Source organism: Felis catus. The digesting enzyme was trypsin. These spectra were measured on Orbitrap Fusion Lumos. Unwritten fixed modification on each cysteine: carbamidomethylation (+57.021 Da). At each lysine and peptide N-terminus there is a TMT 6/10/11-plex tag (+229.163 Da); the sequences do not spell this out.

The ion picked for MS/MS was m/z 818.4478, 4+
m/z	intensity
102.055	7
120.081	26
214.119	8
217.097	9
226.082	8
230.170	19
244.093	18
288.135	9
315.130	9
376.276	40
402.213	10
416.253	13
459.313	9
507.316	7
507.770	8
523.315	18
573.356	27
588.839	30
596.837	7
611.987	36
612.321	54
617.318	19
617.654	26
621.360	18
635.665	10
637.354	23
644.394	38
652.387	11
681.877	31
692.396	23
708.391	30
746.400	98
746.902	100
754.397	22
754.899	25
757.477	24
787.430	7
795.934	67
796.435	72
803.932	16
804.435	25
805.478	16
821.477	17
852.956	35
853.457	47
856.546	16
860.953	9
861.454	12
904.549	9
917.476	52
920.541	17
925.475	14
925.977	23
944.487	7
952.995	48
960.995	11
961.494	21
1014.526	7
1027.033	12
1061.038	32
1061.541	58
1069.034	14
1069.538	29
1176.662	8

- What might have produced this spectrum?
  KEDITMWEVNEAFSLVVLANM[+15.9949]K [0.98]

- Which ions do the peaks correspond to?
  b8²⁺ 13C	746.902
b8²⁺	746.400
b9²⁺ 13C	796.435
b9²⁺	795.934
b14-NH3²⁺	1061.541
b11²⁺	917.476
b12²⁺	952.995
b10²⁺ 13C	853.457
y1	376.276
y4-CH4SO	644.394
b10²⁺	852.956
b14-H2O²⁺	1061.038
b7²⁺	681.877
b6²⁺	588.839
y4	708.391
y3-CH4SO	573.356
F immonium	120.081
y5-CH4SO	757.477
y3	637.354
tag ion	230.170
NE internal	244.093
y2	523.315
y5	821.477
y6	920.541
y6-CH4SO	856.546
b3²⁺	416.253
NEA internal	315.130
y2-CH4SO	459.313
NE-H2O internal	226.082
b6	1176.662
VN internal	214.119
E immonium	102.055
b12-NH3²⁺	944.487

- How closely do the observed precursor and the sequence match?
  Calculation gives m/z 818.4485, hence an error of -0.8 ppm.

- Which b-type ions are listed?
  b3, b6, b7, b8, b9, b10, b11 and b12.

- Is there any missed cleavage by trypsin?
  Yes; the enzyme missed 1, after K1.

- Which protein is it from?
  Acetyl-CoA acetyltransferase, mitochondrial (ACAT1, A0ABI7XE45), residues 344 to 365.